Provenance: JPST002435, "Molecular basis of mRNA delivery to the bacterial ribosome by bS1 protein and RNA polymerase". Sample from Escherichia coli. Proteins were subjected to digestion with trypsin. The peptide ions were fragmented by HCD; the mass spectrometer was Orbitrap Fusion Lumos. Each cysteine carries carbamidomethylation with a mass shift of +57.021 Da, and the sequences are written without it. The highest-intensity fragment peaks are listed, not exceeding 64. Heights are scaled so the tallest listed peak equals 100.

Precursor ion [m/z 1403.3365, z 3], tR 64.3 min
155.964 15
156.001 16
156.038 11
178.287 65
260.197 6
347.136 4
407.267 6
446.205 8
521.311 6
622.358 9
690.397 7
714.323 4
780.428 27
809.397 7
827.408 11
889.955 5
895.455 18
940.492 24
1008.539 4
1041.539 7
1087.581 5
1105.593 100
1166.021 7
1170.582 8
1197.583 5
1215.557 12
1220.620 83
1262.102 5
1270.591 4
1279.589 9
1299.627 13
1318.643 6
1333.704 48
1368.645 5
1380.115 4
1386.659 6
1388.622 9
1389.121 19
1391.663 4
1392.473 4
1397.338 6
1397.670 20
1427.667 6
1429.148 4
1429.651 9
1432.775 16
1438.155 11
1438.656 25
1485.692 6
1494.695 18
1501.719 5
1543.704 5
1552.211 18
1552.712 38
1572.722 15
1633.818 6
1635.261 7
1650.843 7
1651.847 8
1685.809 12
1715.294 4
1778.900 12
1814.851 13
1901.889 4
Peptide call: SYPQHTIITEESGELEGTDQDVQW(diox)VIDPLDGTTNFIK
ID confidence: very likely
PTMs: dioxidation on W24
Chemical formula: C184H279N45O68
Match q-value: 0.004
Protein match: Nus factor SuhB (suhB, P0ADG6)
Protein positions: 58-94
Organism: Escherichia coli
Neutral mass: 4206.988 Da
Fragment ions:
- 260.197: y2
- 347.136: internal QW(diox)
- 407.267: y3
- 446.205: internal VQW(diox)
- 521.311: y4
- 622.358: y5
- 690.397: internal PQHTII
- 714.323: b6
- 780.428: y7
- 809.397: b7-H2O
- 827.408: b7
- 889.955: y15++
- 895.455: y8
- 940.492: b8
- 1008.539: y9
- 1041.539: b9
- 1087.581: y10-H2O
- 1105.593: y10
- 1166.021: b21++
- 1170.582: b10
- 1197.583: y21++
- 1215.557: b22++
- 1220.620: y11
- 1262.102: y22++
- 1270.591: b23-H2O++
- 1279.589: b23++
- 1299.627: b11
- 1318.643: y23++
- 1333.704: y12
- 1368.645: b12-H2O
- 1380.115: b24-NH3++
- 1386.659: b12
- 1388.622: b24++
- 1389.121: b24++ isotope
- 1397.338: p-H2O+++
- 1397.670: p-NH3+++
- 1429.148: b25-H2O++
- 1429.651: b25-NH3++
- 1432.775: y13
- 1438.155: b25++
- 1438.656: b25++ isotope
- 1485.692: b26-H2O++
- 1494.695: b26++
- 1543.704: b27-NH3++
- 1552.211: b27++
- 1552.712: b27++ isotope
- 1572.722: b14
- 1633.818: y14-NH3
- 1650.843: y14
- 1651.847: y14 isotope
- 1685.809: b15
- 1778.900: y15
- 1814.851: b16